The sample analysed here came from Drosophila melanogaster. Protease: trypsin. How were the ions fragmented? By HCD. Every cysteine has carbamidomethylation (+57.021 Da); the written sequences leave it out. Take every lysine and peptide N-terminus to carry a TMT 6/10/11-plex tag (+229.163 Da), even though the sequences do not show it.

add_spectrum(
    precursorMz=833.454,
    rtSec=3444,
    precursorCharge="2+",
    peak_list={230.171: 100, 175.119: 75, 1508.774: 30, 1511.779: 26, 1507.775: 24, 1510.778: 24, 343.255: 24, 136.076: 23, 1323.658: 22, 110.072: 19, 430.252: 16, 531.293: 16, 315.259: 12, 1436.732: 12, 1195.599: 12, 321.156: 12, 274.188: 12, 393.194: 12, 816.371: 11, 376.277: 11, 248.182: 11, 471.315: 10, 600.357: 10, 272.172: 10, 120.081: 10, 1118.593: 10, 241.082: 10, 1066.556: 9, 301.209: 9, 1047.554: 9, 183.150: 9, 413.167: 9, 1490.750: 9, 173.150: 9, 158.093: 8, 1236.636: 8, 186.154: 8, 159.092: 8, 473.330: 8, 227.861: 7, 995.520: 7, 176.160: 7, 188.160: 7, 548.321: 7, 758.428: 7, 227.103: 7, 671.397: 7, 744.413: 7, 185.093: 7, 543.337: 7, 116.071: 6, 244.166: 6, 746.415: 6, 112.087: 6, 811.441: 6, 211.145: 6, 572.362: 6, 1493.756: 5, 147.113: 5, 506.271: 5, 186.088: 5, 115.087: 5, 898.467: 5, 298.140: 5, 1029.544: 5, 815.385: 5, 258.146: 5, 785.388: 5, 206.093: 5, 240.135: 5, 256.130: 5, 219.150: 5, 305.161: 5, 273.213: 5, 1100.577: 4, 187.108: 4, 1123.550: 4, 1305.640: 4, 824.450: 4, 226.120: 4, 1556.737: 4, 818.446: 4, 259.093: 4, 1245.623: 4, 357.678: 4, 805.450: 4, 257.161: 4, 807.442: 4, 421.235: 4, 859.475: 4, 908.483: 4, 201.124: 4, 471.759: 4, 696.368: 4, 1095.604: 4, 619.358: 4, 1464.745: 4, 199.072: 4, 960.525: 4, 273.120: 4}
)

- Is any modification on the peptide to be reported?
  Negative.

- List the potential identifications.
  LQEASTTSAPIYR
P(correct): 99%

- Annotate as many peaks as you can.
  y1 (175.119) | y4 (548.321) | y5 (619.358) | y7 (807.442) | y8 (908.483) | y9 (995.520) | y10 (1066.556) | y11 (1195.599) | y12 (1323.658) | b1 (343.255) | b2 (471.315) | b3 (600.357) | b4 (671.397) | b5 (758.428) | b6 (859.475) | b7 (960.525) | b8 (1047.554) | b9 (1118.593) | y1-NH3 (158.093) | y2-NH3 (321.156) | y4-NH3 (531.293) | y12-H2O (1305.640) | b8-H2O (1029.544) | b9-H2O (1100.577) | a1 (315.259) | a3 (572.362) | parent-H2O^2 (824.450) | int(SAP) (256.130) | imm. R-NH3 (112.087) | imm. Y (136.076) | cleaved tag (230.171)